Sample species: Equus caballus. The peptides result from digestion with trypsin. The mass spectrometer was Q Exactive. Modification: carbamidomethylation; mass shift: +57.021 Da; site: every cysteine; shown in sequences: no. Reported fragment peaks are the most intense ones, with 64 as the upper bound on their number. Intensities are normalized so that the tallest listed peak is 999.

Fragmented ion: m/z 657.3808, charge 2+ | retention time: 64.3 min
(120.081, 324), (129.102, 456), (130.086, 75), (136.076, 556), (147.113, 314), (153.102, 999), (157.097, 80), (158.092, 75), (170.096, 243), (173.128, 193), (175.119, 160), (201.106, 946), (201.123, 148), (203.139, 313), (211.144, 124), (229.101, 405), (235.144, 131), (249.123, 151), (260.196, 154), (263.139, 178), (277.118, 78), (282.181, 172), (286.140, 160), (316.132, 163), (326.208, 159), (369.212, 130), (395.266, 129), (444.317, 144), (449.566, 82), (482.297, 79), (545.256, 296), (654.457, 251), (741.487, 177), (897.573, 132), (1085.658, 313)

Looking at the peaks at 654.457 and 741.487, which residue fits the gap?
It works out to 87.030, which fits serine (S) (residue mass 87.032).

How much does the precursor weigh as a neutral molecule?
1312.747 Da, which is the difference m/z − 1.00728 multiplied by 2.

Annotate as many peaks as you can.
147.113 = y1 +K | 260.196 = y2 +I | 444.317 = y4 +AL | 654.457 = y6 +PL | 741.487 = y7 +S | 897.573 = y9 +GV | 1085.658 = y11 +ST | 229.101 = b2 +PM | 316.132 = b3 +S | 129.102 = y1-18 | 130.086 = y1-17 | 201.106 = a2 | 282.181 = PLA internal | 369.212 = SPLA internal | 395.266 = PLAL internal

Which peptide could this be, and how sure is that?
* PMSTGVSPLALIK: very strong, 99%

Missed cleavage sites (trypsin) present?
None were missed.